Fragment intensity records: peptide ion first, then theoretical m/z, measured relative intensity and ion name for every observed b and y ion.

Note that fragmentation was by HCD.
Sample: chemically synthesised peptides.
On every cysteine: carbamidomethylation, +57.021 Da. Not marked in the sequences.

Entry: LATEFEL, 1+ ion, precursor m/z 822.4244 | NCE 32
185.1284|100 b2
261.1445|13 y2
286.1761|95 b3
408.2129|41 y3
415.2187|67 b4
562.2871|29 b5
691.3297|18 b6

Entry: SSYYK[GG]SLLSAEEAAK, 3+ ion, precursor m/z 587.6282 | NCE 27
147.1128|9 y1
175.0713|12 b2
218.1499|3 y2
289.1870|5 y3
338.1347|7 b3
353.1743|8 y7++
409.7163|6 y8++
418.2296|6 y4
472.2296|2 b7++
501.1980|4 b4
547.2722|17 y5
572.2877|2 b9++
618.3093|29 y6
630.8433|12 y11++
705.3414|100 y7
712.3750|16 y12++
736.8488|2 b12++
743.3359|6 b5
793.9067|13 y13++
818.4254|51 y8
830.3679|6 b6
931.5095|6 y9
943.4520|19 b7
1018.5415|12 y10
1056.5360|2 b8

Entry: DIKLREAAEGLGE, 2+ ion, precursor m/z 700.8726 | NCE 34
148.0604|38 y1
205.0819|100 y2
229.1183|13 b2
318.1660|10 y3
357.2133|2 b3
375.1874|6 y4
413.7427|3 b7++
449.2613|4 b8++
470.2973|7 b4
513.7825|9 b9++
542.2933|45 b10++
575.2672|2 y6
586.8171|7 y11++
598.8353|7 b11++
626.3984|7 b5
627.3461|5 b12++
643.3591|4 y12++
755.4410|5 b6
826.4781|11 b7
897.5153|19 b8
931.4479|10 y9
1026.5579|27 b9
1044.5320|20 y10
1083.5793|63 b10
1172.6270|10 y11
1196.6633|16 b11
1253.6848|5 b12

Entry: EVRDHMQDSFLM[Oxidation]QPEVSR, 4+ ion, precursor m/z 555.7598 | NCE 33
175.1190|11 y1
262.1510|8 y2
294.1610|19 y5++
319.1562|2 b5++
361.2194|18 y3
385.2194|1 b3
448.7058|6 b7++
490.2620|14 y4
500.2463|4 b4
506.2193|22 b8++
549.7353|49 b9++
587.3148|100 y5
623.2695|40 b10++
637.3052|13 b5
679.8115|22 b11++
715.3734|13 y6
753.3292|6 b12++
768.3458|7 b6
1098.4633|2 b9
1245.5317|3 b10

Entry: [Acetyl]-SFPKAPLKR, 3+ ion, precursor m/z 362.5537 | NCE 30
175.1190|13 y1
257.1790|9 y4++
292.6976|4 y5++
303.2139|11 y2
356.7451|19 y6++
405.2714|100 y7++
416.2980|7 y3
478.8056|12 y8++
513.3508|34 y4
573.3031|6 b5
584.3879|42 y5
712.4828|13 y6

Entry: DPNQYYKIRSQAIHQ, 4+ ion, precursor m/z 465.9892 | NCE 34
147.0764|100 y1
213.0870|9 b2
234.6319|1 y4++
284.1353|65 y2
327.1299|4 b3
360.8806|4 y9+++
397.2194|9 y3
415.2350|17 y10+++
420.2278|19 y7++
455.1885|10 b4
468.2565|23 y4
469.5895|15 y11+++
476.7698|70 y8++
512.2757|7 y12+++
540.8173|55 y9++
550.2900|21 y13+++
582.6409|6 y14+++
596.3151|3 y5
618.2518|3 b5
622.3489|34 y10++
683.3471|9 y6
703.8806|34 y11++
767.9099|3 y12++
789.4072|2 b13++
824.9313|4 y13++
839.4482|2 y7
952.5323|2 y8
1243.6906|1 y10

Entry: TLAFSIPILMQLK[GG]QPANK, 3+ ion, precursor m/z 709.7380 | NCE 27
147.1128|4 y1
215.1390|65 b2
261.1557|7 y2
286.1761|32 b3
332.1928|2 y3
429.2456|38 y4
433.2445|4 b4
520.2766|2 b5
557.3042|12 y5
586.3162|3 y9++
633.3607|3 b6
642.8583|3 y10++
730.4134|1 b7
747.9267|100 y12++
799.4421|15 y6
804.4687|14 y13++
843.4974|2 b8
847.9847|15 y14++
912.5261|11 y7
921.5189|18 y15++
957.0375|40 y16++
1040.5847|12 y8
1171.6252|12 y9
1284.7092|8 y10
1397.7933|2 y11
1494.8461|25 y12

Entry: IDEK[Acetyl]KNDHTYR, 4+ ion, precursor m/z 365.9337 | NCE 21
229.1183|1 b2
288.6481|2 y4++
338.1823|1 y2
368.5246|5 y8+++
403.1830|2 y6++
411.5388|6 y9+++
439.2299|4 y3
449.8811|100 y10+++
467.2305|3 y7++
552.2833|6 y8++

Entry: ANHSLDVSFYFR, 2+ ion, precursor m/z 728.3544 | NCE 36
175.1190|30 y1
186.0873|4 b2
322.1874|9 y2
323.1462|29 b3
410.1783|10 b4
485.2507|5 y3
632.3191|12 y4
635.8144|11 y10++
692.8359|4 y11++
719.3511|29 y5
818.4196|68 y6
933.4465|49 y7
1046.5305|55 y8
1133.5626|100 y9
1270.6215|7 y10

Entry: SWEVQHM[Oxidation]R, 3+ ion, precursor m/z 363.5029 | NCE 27
175.1190|49 y1
230.1103|22 y3++
274.1186|70 b2
294.1396|14 y4++
322.1544|49 y2
343.6738|46 y5++
403.1612|8 b3
408.1951|68 y6++
459.2133|100 y3
501.2347|19 y7++
587.2719|78 y4
686.3403|24 y5

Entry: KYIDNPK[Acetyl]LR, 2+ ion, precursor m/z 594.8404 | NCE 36
175.1190|17 y1
288.2030|3 y2
292.1656|9 b2
405.2496|8 b3
458.3085|3 y3
520.2766|4 b4
555.3613|51 y4
634.3195|1 b5
669.4042|93 y5
784.4312|65 y6
897.5153|100 y7
1060.5786|85 y8

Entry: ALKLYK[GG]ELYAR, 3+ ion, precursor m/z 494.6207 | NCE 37
175.1190|58 y1
185.1284|13 b2
246.1561|27 y2
313.2234|8 b3
409.2194|85 y3
426.3075|30 b4
522.3035|88 y4
528.7773|7 y7++
589.3708|20 b5
649.3668|24 y9++
651.3461|100 y5
893.4839|23 y6
1056.5472|33 y7
1169.6313|29 y8

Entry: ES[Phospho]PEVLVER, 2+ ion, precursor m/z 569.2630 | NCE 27
175.1190|11 y1
297.0482|11 b2
304.1616|35 y2
403.2299|50 y3
421.2425|29 y7++
516.3140|100 y4
615.3824|35 y5
744.4250|17 y6
841.4778|20 y7

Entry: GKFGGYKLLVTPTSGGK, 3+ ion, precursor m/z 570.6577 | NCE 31
131.0815|2 y3++
147.1128|27 y1
186.1237|72 b2
204.1343|32 y2
261.1557|13 y3
273.6477|17 y6++
324.1716|9 y7++
333.1921|18 b3
348.1878|19 y4
369.7003|1 b7++
390.2136|3 b4
426.2423|14 b8++
447.2350|2 b5
449.2354|12 y5
482.7844|10 b9++
532.3186|5 b10++
546.2882|100 y6
550.8373|4 y11++
582.8424|3 b11++
610.2984|10 b6
632.3690|8 y12++
647.3359|64 y7
660.8797|2 y13++
689.3904|22 y14++
725.4086|2 b14++
738.3933|12 b7
746.4043|44 y8
753.9194|5 b15++
762.9247|56 y15++
851.4774|11 b8
859.4883|27 y9
964.5615|5 b9
972.5724|15 y10
1063.6299|3 b10
1100.6674|3 y11